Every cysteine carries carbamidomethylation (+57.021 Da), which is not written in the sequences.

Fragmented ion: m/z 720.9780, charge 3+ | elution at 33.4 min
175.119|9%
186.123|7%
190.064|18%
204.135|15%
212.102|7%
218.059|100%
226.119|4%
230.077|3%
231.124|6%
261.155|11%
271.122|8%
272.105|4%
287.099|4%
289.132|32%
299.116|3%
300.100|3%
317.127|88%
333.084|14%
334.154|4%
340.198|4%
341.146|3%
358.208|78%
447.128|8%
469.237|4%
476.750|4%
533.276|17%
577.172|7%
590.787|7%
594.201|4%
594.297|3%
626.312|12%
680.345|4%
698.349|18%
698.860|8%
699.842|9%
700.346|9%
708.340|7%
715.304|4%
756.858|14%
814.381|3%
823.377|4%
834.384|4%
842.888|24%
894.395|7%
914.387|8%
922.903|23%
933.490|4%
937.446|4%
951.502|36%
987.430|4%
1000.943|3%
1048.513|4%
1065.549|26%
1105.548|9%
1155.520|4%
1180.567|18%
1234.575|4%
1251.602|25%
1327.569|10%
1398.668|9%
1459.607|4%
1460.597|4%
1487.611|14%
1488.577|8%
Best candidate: CGVCGDNFADNPRPNEPGGK
Certainty: very strong
Modifications: only the fixed ones
Elemental formula: C87H133N29O32S2
Theoretical neutral mass: 2159.9113 Da
Explained intensity: 83%
Backbone bonds with an ion: 15 of 19
Order not shown by the fragments: P12-R13, P14-E16, G19-K20
Marked peaks:
175.119|9% n/a
186.123|7% y2-H2O
190.064|18% a2
204.135|15% y2
212.102|7% int NP
218.059|100% b2
226.119|4% n/a
230.077|3% int DN
231.124|6% n/a
261.155|11% y3
271.122|8% n/a
272.105|4% n/a
287.099|4% int GDN
289.132|32% a3
299.116|3% b3-H2O
300.100|3% n/a
317.127|88% b3
333.084|14% int CGD
334.154|4% n/a
340.198|4% y4-H2O
341.146|3% int PNE
358.208|78% y4
447.128|8% int CGDN
469.237|4% y5-H2O
476.750|4% n/a
533.276|17% y10(2+)
577.172|7% n/a
590.787|7% y11(2+)
594.201|4% n/a
594.297|3% int PRPNE
626.312|12% y12(2+)
680.345|4% y7-H2O
698.349|18% y7
698.860|8% n/a
699.842|9% y13(2+)
700.346|9% y13(2+) isotope
708.340|7% n/a
715.304|4% precursor-NH3(3+)
756.858|14% y14(2+)
814.381|3% y15(2+)
823.377|4% n/a
834.384|4% y16-NH3(2+)
842.888|24% y16(2+)
894.395|7% n/a
914.387|8% y17-NH3(2+)
922.903|23% y17(2+)
933.490|4% y9-H2O
937.446|4% n/a
951.502|36% y9
987.430|4% n/a
1000.943|3% y19(2+)
1048.513|4% y10-NH3
1065.549|26% y10
1105.548|9% n/a
1155.520|4% n/a
1180.567|18% y11
1234.575|4% y12-NH3
1251.602|25% y12
1327.569|10% n/a
1398.668|9% y13
1459.607|4% n/a
1460.597|4% n/a
1487.611|14% n/a
1488.577|8% n/a

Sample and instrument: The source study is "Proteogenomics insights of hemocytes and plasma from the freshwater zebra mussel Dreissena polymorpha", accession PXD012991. Species of origin: Dreissena polymorpha. Protease used: trypsin. Instrument = Q Exactive.